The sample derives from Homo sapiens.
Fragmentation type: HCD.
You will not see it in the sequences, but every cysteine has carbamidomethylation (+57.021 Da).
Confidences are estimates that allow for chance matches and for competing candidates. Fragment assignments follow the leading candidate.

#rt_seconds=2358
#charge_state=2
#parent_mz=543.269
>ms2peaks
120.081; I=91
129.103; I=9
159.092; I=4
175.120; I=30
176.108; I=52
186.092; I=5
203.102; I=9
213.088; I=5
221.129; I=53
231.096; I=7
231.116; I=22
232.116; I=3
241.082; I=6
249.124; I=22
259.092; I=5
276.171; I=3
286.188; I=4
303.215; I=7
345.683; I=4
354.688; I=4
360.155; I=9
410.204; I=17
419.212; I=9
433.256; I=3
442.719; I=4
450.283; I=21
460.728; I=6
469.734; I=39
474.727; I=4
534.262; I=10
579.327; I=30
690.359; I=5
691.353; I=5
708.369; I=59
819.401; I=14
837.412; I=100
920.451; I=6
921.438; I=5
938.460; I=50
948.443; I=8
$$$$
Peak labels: y1 = 175.12 | y2 = 303.22 | y3 = 450.28 | y4 = 579.33 | y5 = 708.37 | y5^2+ = 354.69 | y6 = 837.41 | y6^2+ = 419.21 | y7 = 938.46 | y7^2+ = 469.73 | b2 = 249.12 | y2-NH3 = 286.19 | y3-NH3 = 433.26 | y5-H2O = 690.36 | y5-H2O^2+ = 345.68 | y6-H2O = 819.40 | y6-H2O^2+ = 410.20 | y7-H2O = 920.45 | y7-NH3 = 921.44 | y7-H2O^2+ = 460.73 | b2-H2O = 231.12 | b3-H2O = 360.16 | a2 = 221.13 | precursor-H2O^2+ = 534.26 | int TE-CO = 203.10 | int TE-H2O = 213.09 | int TE = 231.10 | int EE-H2O = 241.08 | int EE = 259.09 | int FK = 276.17 | Imm-F = 120.08
Call: FTEEEFKR
Posterior probability: 99%
PTMs: none; Calculated mass: 1084.5189 Da; Explained intensity: 87%; Source protein: Adenosine deaminase (ADA, P00813); Location: 317-324; Precursor neutral mass: 1084.523 Da